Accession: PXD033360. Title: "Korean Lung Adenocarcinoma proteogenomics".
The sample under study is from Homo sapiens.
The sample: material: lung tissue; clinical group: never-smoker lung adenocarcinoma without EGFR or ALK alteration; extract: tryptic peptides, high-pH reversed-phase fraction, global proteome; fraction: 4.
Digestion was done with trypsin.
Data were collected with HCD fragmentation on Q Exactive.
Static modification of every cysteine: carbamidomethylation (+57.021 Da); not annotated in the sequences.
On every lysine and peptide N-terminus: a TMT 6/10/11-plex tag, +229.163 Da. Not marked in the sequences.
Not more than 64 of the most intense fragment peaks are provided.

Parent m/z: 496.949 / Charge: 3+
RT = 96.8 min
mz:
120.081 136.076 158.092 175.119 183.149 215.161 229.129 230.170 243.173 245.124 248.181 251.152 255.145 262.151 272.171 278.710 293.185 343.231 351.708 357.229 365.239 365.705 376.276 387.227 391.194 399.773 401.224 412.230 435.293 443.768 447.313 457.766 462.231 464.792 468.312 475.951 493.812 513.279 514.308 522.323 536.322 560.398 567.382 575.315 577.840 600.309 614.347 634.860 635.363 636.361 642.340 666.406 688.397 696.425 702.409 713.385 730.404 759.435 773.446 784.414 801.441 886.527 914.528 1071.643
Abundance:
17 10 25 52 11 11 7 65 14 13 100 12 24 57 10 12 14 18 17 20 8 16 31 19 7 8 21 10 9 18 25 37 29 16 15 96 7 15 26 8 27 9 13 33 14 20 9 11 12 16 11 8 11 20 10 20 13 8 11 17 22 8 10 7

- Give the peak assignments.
  - 175.119: y1 +R
- 262.151: y2 +S
- 391.194: y3 +E
- 462.231: y4 +A
- 575.315: y5 +L
- 688.397: y6 +L
- 759.435: y7 +A
- 251.152: b2 2+ +RD
- 730.404: b5 +TGA
- 365.705: b5 2+
- 801.441: b6 +A
- 401.224: b6 2+
- 914.528: b7 +L
- 457.766: b7 2+
- 514.308: b8 2+ +L
- 614.347: b10 2+ +AE
- 158.092: y1-NH3
- 245.124: y2-NH3
- 642.340: b4-NH3
- 784.414: b6-NH3
- 702.409: a5
- 773.446: a6
- 886.527: a7
- 230.170: intact tag

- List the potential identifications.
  {"RDTGAALLAESR": "99%"}

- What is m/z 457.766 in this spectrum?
  The peak at m/z 457.766 is assigned to b7 2+, which represents the first 7 residues (RDTGAAL), charge 2+.

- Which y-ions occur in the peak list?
  y1, y2, y3, y4, y5, y6 and y7.